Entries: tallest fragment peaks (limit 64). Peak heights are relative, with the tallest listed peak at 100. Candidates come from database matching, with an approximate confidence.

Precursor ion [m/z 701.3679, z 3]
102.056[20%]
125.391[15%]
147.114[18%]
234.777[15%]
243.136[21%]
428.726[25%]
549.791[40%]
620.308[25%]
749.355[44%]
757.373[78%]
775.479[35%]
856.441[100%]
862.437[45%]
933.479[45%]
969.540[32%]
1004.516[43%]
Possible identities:
#1 DAKDVDLVIEAAIENMEVK (confidence 99%)
PTMs: none
Monoisotopic mass: 2101.0613 Da
Precursor mass error: +9.8 ppm
Share of listed intensity explained: 89%
Bond coverage: 9 of 18
From protein: 3-hydroxybutyryl-CoA dehydrogenase (SAMN02745219_02856, A0A1M6KEN2)
Precursor neutral mass: 2101.082 Da
Order not shown by the fragments: D1-L7, N15-V18
Matched peaks:
856.441 b8
757.373 b7
862.437 y7
933.479 y8
749.355 y6
1004.516 y9
549.791 b10++
969.540 b9
620.308 y5
428.726 b8++
243.136 internal IE
102.056 Imm-E
147.114 y1

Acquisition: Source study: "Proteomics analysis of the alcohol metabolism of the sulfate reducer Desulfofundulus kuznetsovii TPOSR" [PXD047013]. Organism(s): Desulfofundulus sp. TPOSR. Experimental condition: strain: TPOSR (DSM 110707); genome: GCF_011393055.1; material: cells; treatment: methanol (20 mM) as electron donor; time: mid-exponential phase. Protease used: trypsin. Fragment spectra were generated by HCD and measured on Orbitrap Exploris 480.